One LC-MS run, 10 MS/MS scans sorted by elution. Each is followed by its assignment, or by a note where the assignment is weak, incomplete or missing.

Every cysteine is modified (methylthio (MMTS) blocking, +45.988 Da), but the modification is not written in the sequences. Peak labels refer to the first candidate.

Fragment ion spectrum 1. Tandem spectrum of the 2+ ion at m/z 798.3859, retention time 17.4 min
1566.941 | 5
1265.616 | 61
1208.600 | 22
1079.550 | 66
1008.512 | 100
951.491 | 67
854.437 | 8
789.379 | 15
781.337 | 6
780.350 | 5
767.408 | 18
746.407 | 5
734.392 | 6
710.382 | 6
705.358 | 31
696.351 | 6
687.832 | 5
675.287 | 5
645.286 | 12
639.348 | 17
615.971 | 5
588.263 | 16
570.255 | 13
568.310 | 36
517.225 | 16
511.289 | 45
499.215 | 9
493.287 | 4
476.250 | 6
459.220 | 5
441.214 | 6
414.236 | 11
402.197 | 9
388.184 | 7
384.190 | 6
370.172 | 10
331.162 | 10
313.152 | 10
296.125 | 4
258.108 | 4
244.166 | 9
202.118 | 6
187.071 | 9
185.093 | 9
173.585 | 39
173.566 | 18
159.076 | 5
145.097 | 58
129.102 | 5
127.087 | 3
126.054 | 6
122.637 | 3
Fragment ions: no ion series assigned
Best hit: no confident match

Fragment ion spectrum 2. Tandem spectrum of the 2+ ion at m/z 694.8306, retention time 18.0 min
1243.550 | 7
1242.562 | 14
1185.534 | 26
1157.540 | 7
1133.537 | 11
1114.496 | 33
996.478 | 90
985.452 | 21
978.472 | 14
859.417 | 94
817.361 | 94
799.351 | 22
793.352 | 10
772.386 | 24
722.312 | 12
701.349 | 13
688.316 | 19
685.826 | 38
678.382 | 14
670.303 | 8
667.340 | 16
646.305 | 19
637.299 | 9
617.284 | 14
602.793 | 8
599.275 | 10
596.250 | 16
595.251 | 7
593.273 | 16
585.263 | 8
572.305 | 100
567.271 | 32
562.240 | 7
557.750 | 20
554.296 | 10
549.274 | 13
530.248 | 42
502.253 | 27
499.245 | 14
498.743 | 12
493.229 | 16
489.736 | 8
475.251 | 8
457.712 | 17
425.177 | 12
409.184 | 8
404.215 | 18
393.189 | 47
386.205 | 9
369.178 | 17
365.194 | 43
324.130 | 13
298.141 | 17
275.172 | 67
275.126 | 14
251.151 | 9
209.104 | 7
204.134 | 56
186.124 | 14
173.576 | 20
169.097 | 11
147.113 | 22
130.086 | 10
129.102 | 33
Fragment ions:
- y1 +K, 147.113
- y2 +G, 204.134
- y3 +A, 275.172
- y4 +E, 404.215
- y5 +A, 475.251
- y6 +P, 572.305
- y7 +E, 701.349
- y8 +A, 772.386
- y9 +S, 859.417
- y10 +H, 996.478
- y10^2+, 498.743
- y11 +H, 1133.537
- y11^2+, 567.271
- y12^2+ +A, 602.793
- y13^2+ +S, 646.305
- b4, 393.189
- b5 +H, 530.248
- b6 +S, 617.284
- b7 +A, 688.316
- b8 +E, 817.361
- b8^2+, 409.184
- b9^2+ +P, 457.712
- b10 +A, 985.452
- b10^2+, 493.229
- b11 +E, 1114.496
- b11^2+, 557.750
- b12 +A, 1185.534
- b12^2+, 593.273
- b13 +G, 1242.562
- y1-H2O, 129.102
- y1-NH3, 130.086
- y2-H2O, 186.124
- y4-H2O, 386.205
- y6-H2O, 554.296
- y10-H2O, 978.472
- y10-H2O^2+, 489.736
- y13-H2O^2+, 637.299
- b6-H2O, 599.275
- b7-H2O, 670.303
- b8-H2O, 799.351
- a4, 365.194
- a5, 502.253
- a12, 1157.540
- precursor-H2O^2+, 685.826
- internal-PA, 169.097
- internal-AH, 209.104
- internal-HH, 275.126
- internal-AEP, 298.141
- internal-AEPA, 369.178
- internal-HSAE, 425.177
- y10^2+ 13C, 499.245
Best hit: PSAHHSAEPAEAGK
Confidence: 99%
Modified residues: none | Explained intensity: 90% | Cleavages seen: 13 of 13 | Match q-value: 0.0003 | Residues whose order the peaks leave open: none

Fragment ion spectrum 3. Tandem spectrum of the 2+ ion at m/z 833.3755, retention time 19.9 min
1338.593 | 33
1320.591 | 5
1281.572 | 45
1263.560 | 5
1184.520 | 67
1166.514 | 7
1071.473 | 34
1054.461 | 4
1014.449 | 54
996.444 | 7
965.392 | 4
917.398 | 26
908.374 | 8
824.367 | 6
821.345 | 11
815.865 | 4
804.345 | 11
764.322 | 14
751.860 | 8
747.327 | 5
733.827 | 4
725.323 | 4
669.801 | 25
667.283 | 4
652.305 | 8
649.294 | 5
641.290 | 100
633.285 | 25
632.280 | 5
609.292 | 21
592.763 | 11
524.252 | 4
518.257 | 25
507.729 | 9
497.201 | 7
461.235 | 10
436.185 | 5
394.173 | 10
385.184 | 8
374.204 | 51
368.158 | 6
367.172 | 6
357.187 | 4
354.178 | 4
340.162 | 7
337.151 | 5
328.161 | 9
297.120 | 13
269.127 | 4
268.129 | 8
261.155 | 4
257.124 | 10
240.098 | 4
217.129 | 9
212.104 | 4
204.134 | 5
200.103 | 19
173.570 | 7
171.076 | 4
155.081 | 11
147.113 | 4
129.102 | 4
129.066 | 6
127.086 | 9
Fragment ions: no ion series assigned
Best hit: no peptide assigned

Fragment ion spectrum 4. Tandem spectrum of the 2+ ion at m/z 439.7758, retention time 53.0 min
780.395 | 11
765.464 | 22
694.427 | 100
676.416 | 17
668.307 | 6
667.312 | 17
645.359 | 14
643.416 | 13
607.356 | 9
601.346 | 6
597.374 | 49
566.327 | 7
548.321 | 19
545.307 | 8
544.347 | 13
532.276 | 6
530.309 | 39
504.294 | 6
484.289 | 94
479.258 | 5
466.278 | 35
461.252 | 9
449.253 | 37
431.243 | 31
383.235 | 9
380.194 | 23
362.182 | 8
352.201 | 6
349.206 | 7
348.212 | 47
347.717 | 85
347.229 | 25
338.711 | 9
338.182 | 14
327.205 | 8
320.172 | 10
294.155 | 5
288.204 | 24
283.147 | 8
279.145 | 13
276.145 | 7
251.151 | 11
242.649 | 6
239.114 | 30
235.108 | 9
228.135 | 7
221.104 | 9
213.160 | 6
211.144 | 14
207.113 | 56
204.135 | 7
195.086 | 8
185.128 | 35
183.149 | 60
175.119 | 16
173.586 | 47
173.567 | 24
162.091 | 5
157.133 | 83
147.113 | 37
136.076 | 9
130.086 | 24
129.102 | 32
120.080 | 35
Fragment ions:
- y1 +K, 147.113
- y3 +TV, 347.229
- y4 +H, 484.289
- y4^2+, 242.649
- y5 +I, 597.374
- y6 +P, 694.427
- y6^2+, 347.717
- y7 +A, 765.464
- y7^2+, 383.235
- b2 +IA, 185.128
- y1-H2O, 129.102
- y1-NH3, 130.086
- y4-H2O, 466.278
- y6-H2O, 676.416
- y6-H2O^2+, 338.711
- a2, 157.133
- internal-PI-CO, 183.149
- internal-PI, 211.144
- internal-HT-H2O, 221.104
- internal-HT, 239.114
- internal-IH, 251.151
- internal-HTV-H2O, 320.172
- internal-HTV, 338.182
- internal-IHT, 352.201
- internal-PIHT, 449.253
- internal-PIHTV, 548.321
Best hit: IAPIHTVK
Confidence: 99%
Modified residues: none | Explained intensity: 60% | Cleavages seen: 6 of 7 | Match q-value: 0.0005 | Residues whose order the peaks leave open: T6-V7

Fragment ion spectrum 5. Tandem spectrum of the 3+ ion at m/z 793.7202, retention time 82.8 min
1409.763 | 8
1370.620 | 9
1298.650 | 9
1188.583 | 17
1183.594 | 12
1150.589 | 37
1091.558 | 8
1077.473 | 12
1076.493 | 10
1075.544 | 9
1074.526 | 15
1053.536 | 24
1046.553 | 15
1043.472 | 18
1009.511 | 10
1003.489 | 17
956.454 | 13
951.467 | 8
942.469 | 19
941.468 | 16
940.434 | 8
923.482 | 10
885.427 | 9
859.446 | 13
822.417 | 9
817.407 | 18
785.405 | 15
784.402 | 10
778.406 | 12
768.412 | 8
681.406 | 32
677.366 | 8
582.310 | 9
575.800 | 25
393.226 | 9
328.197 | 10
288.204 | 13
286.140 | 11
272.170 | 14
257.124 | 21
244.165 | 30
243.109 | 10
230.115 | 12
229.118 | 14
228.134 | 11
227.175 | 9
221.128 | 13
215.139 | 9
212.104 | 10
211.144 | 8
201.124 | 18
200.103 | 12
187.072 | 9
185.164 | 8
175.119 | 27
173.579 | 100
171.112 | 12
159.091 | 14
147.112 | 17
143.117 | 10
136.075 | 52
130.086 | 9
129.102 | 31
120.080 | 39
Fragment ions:
- y1 +R, 175.119
- y3 +FA, 393.226
- y6 +YID, 784.402
- y9 +PTA, 1053.536
- y10 +P, 1150.589
- y10^2+, 575.800
- y12 +CA, 1370.620
- b3 +AAN, 257.124
- y19-H2O^2+, 1003.489
- internal-AGT-H2O, 212.104
- internal-AGT, 230.115
- imm(F), 120.080
- imm(Y), 136.075
Best hit: AANVPAGTEVVCAPPTAYIDFAR
Confidence: 90%
Modified residues: only the fixed ones | Explained intensity: 28% | Cleavages seen: 7 of 22 | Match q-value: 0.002 | Residues whose order the peaks leave open: A1-N3, V4-V11, C12-A13, P15-A17, Y18-D20, F21-A22

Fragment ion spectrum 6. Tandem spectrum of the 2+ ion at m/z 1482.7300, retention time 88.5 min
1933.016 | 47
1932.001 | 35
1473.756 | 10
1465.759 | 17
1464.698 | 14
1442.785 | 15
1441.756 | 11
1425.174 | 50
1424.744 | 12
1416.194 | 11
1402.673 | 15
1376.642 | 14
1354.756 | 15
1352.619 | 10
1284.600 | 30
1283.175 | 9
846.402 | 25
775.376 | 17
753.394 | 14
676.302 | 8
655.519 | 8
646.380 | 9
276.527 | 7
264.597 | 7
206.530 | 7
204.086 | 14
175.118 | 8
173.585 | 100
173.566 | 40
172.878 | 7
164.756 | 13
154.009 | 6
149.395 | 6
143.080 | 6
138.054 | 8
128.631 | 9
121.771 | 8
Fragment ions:
- y1 +R, 175.118
- y14, 1354.756
- y15 +S, 1441.756
- y19, 1932.001
- b7, 676.302
- b8 +V, 775.376
- b9 +A, 846.402
- y15-NH3, 1424.744
- precursor-NH3^2+, 1473.756
- y19 13C, 1933.016
Best hit: AGFEAAEVAWPYTESPQALASAAQTAGLR with an M+1 precursor
Confidence: 90%
Modified residues: none | Explained intensity: 29% | Cleavages seen: 7 of 28 | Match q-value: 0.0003 | Residues whose order the peaks leave open: A1-E7, P11-E14, P16-L28

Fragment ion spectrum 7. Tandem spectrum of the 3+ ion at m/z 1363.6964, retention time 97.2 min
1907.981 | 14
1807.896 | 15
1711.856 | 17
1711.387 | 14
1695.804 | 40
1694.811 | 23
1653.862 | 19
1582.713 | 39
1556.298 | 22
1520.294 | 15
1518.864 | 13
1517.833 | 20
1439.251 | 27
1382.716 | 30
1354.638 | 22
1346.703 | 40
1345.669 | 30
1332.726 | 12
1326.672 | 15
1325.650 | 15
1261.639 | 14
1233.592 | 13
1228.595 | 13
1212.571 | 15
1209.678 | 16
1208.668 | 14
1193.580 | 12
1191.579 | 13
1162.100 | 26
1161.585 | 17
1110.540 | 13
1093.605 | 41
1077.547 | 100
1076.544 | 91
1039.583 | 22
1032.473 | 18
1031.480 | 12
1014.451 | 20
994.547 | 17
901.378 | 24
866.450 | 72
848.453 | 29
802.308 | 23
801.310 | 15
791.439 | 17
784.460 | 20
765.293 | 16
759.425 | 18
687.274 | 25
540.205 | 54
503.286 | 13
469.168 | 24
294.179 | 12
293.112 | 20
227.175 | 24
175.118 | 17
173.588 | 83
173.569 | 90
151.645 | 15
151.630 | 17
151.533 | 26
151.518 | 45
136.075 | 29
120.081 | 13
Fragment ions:
- y1 +R, 175.118
- y7, 866.450
- y8 +K, 994.547
- y9 +V, 1093.605
- y13, 1517.833
- y13^2+, 759.425
- y22^2+, 1161.585
- y28^2+, 1520.294
- y31^2+ +PVA, 1653.862
- b2 +LL, 227.175
- b11, 1325.650
- b14 +IEQ, 1695.804
- y7-H2O, 848.453
- b6-NH3, 765.293
- b9-H2O, 1031.480
- b9-NH3, 1032.473
- imm(Y), 136.075
Best hit: LLYECNPVAYIIEQAGGMATTGTQPVLDVKPESIHQR with an M+1 precursor
Confidence: 40%
Not ruled out: LLYECNPVAYIIEQ[+0.9840]AGGMATTGTQPVLDVKPESIHQR (25%); LLYECNPVAYIIEQAGGMATTGTQ[+0.9840]PVLDVKPESIHQR (20%)

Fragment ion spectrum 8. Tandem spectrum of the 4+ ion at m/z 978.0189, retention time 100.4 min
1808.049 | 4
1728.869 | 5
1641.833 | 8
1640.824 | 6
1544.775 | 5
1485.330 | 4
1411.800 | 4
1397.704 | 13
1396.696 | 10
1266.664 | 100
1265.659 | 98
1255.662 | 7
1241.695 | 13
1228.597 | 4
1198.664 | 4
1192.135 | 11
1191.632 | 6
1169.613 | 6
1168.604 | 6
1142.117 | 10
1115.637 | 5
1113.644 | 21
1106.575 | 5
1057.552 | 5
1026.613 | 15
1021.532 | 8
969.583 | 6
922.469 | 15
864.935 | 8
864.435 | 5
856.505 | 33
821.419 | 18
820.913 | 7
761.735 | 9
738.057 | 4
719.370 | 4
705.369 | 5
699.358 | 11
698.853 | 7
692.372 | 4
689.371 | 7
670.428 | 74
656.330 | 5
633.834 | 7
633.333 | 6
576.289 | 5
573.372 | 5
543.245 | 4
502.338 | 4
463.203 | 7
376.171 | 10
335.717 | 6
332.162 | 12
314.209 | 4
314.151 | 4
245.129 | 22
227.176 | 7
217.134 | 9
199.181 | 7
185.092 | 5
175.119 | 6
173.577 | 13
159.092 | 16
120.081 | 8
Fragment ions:
- y1 +R, 175.119
- y4 +LLT, 502.338
- y5 +A, 573.372
- y6 +P, 670.428
- y6^2+, 335.717
- y7 +W, 856.505
- y8 +L, 969.583
- y9 +G, 1026.613
- y10 +S, 1113.644
- y11 +Q, 1241.695
- y13 +AV, 1411.800
- y17, 1808.049
- internal-IIS, 314.209
- imm(W), 159.092
Best hit: GDIPSTEQ[+0.9840]LAQEMLIISHHPSLVAVQSGLWPALLTR
Confidence: 25%
Not ruled out: GDIPSTEQLAQ[+0.9840]EMLIISHHPSLVAVQSGLWPALLTR (25%); GDIPSTEQLAQEMLIISHHPSLVAVQSGLWPALLTR with an M+1 precursor (10%)

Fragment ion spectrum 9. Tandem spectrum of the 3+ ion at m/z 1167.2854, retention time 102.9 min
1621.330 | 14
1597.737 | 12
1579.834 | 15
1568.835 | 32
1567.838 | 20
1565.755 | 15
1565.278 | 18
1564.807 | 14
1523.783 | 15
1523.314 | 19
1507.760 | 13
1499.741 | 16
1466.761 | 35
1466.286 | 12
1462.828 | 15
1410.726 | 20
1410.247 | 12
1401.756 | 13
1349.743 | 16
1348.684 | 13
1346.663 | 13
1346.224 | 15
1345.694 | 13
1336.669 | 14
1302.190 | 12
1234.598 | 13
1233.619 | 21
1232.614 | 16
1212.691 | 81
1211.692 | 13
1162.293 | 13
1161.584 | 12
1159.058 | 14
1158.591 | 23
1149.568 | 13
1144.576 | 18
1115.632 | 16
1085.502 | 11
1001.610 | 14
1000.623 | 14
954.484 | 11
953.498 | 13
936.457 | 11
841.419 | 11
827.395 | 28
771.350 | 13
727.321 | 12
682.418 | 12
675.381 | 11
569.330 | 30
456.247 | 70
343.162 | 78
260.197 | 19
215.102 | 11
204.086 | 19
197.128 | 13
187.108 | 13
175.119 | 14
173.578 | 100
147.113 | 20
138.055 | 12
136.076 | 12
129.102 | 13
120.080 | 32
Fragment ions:
- y1 +K, 147.113
- y2 +L, 260.197
- y9, 1000.623
- y10 +N[+0.9840], 1115.632
- y11 +P, 1212.691
- y12 +H, 1349.743
- y12^2+, 675.381
- y13 +L, 1462.828
- y26^2+, 1466.286
- b2 +DV, 215.102
- b3 +Q, 343.162
- b4 +I, 456.247
- b5 +I, 569.330
- b6 +L, 682.418
- b14^2+, 827.395
- b20^2+, 1144.576
- b27^2+, 1507.760
- y1-H2O, 129.102
- y24-NH3^2+, 1336.669
- a2, 187.108
- precursor-NH3^3+, 1161.584
Best hit: DVQIILESCHNQNLLGTILHPN[+0.9840]GNITELLLK
Confidence: 85%
Modified residues: deamidation on N22 | Explained intensity: 40% | Cleavages seen: 14 of 30 | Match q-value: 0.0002 | Residues whose order the peaks leave open: D1-V2, E7-L14, L15-I18, G23-E27

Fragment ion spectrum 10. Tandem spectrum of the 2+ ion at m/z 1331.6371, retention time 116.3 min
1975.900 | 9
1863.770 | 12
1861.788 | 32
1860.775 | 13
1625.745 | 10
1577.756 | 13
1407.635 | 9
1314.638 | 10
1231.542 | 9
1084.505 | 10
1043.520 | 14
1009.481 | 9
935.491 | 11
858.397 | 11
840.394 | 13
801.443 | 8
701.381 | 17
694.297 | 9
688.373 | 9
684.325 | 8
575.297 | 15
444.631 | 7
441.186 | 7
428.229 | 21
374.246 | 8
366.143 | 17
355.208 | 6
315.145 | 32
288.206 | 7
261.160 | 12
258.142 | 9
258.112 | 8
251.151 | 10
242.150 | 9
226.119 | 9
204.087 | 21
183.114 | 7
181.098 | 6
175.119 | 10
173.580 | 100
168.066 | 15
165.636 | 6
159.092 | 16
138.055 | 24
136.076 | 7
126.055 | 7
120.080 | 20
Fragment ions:
- y1 +R, 175.119
- y6, 840.394
- y14, 1860.775
- b2 +WQ, 315.145
- b3 +L, 428.229
- b4 +F, 575.297
- b5 +I, 688.373
- internal-LFI, 374.246
- imm(F), 120.080
- imm(Y), 136.076
- imm(W), 159.092
- y14 13C, 1861.788
Best hit: WQLFILPTWMDFQDMEYIER with an M+1 precursor
Confidence: 70%
Not ruled out: WQLFILPTWMDFQ[+0.9840]DMEYIER (5%)

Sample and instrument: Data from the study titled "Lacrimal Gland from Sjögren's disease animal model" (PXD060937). The sample comes from Mus musculus. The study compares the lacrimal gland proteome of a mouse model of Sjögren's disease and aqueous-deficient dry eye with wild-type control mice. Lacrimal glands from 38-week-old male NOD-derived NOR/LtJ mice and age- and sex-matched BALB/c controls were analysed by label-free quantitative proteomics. Experimental condition: material: lacrimal gland; strain: NOR/LtJ (NOD-derived); health: Sjögren's disease model (dry eye); time: 38 weeks of age; extract: urea lysate, S-Trap tryptic digest. Cleaved with trypsin. Fragmentation was carried out by HCD, with Orbitrap Fusion ETD as the instrument.